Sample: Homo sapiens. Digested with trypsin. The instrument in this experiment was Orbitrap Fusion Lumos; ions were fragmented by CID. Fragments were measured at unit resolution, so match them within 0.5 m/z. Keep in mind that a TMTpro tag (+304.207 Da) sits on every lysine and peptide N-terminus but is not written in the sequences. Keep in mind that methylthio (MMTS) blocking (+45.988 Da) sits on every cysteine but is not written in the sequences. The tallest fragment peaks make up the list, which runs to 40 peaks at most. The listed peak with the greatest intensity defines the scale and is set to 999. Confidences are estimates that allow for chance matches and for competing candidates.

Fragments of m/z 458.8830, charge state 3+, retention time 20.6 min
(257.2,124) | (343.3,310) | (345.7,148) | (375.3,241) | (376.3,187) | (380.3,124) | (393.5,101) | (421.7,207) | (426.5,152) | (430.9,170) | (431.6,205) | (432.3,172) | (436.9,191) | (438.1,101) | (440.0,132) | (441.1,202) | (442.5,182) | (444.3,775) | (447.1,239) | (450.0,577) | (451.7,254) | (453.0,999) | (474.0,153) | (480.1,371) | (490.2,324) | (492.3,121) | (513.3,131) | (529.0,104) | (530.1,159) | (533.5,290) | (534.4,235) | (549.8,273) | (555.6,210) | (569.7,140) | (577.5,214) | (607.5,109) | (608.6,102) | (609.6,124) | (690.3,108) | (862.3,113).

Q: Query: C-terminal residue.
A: Arginine, written R.

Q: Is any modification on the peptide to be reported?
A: No.

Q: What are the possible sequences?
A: AHGDTQHCR
How sure: 95%
Lower-ranked matches: none found

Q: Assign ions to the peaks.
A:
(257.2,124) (b2²⁺) | (343.3,310) (b4²⁺) | (345.7,148) (y5²⁺) | (375.3,241) (none) | (376.3,187) (none) | (380.3,124) (none) | (393.5,101) (none) | (421.7,207) (none) | (426.5,152) (none) | (430.9,170) (none) | (431.6,205) (y7²⁺) | (432.3,172) (none) | (436.9,191) (none) | (438.1,101) (none) | (440.0,132) (none) | (441.1,202) (none) | (442.5,182) (none) | (444.3,775) (none) | (447.1,239) (none) | (450.0,577) (none) | (451.7,254) (none) | (453.0,999) (precursor-H2O³⁺) | (474.0,153) (none) | (480.1,371) (none) | (490.2,324) (none) | (492.3,121) (none) | (513.3,131) (b2) | (529.0,104) (none) | (530.1,159) (none) | (533.5,290) (none) | (534.4,235) (none) | (549.8,273) (none) | (555.6,210) (none) | (569.7,140) (none) | (577.5,214) (none) | (607.5,109) (none) | (608.6,102) (none) | (609.6,124) (none) | (690.3,108) (y5) | (862.3,113) (y7).

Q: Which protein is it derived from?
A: Spliceosome associated factor 3, U4/U6 recycling protein (SART3, Q15020), residues 520 to 528.

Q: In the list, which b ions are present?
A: b2 and b4.